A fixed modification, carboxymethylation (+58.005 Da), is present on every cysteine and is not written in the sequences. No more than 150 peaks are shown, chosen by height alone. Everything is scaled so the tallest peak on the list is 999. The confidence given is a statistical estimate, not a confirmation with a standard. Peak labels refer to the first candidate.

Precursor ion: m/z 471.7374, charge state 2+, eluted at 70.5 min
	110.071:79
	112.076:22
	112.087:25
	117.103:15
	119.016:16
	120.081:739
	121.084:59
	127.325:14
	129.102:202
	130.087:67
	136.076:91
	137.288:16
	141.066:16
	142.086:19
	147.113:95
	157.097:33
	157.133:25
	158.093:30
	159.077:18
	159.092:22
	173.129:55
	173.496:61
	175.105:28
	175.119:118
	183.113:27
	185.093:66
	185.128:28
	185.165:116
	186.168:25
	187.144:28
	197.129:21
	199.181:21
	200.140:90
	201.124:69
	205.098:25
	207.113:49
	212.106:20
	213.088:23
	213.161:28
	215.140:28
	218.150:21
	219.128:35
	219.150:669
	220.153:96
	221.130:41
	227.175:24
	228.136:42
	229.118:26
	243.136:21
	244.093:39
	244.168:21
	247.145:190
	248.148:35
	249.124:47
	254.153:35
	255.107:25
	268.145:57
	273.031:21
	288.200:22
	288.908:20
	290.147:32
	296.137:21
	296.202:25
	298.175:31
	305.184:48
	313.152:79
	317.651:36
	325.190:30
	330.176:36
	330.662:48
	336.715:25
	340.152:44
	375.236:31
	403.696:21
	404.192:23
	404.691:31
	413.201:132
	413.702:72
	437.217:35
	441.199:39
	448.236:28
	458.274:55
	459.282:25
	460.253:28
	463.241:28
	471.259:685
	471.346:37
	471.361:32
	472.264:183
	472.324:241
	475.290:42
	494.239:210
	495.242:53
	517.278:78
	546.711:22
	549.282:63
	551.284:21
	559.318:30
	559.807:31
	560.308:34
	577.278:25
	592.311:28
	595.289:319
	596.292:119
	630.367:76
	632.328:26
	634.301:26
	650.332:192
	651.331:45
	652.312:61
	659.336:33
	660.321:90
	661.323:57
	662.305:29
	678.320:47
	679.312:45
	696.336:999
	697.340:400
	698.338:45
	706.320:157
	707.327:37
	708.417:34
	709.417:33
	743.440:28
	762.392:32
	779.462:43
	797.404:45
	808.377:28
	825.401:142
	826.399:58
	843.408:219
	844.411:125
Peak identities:
mz,ion
175.119,y1
290.147,y2
437.217,y3
494.239,y4
595.289,y5
696.336,y6
843.408,y7
247.145,b2
158.093,y1-NH3
577.278,y5-H2O
678.320,y6-H2O
679.312,y6-NH3
340.152,y6-NH3 2+
825.401,y7-H2O
413.201,y7-H2O 2+
219.150,a2
141.066,internal-TG-H2O
159.077,internal-TG
205.098,internal-GF
221.130,internal-FT-CO
249.124,internal-FT
112.087,immonium R-NH3
120.081,immonium F
121.084,immonium F 13C
220.153,a2 13C
248.148,b2 13C
413.702,y7-H2O 2+ 13C
495.242,y4 13C
596.292,y5 13C
697.340,y6 13C
698.338,y6 13C2
826.399,y7-H2O 13C
844.411,y7 13C
What it could be:
- VFTTGFS(+27.99)R, probability 0.90
Modified residues: formylation on S7
Calculated monoisotopic mass: 941.4607 Da
Precursor error: -0.5 ppm
Bonds covered: 7 of 7
Neutral mass: 941.460 Da
Order not fixed by the main ion series: none

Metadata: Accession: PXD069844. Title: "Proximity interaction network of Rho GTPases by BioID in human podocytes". Derived from Homo sapiens. Sample details: material: immortalized podocytes, streptavidin pulldown; treatment: BioID bait Cdc42; genotype: wild type. The proteins had been digested by trypsin. Acquired on Orbitrap Fusion.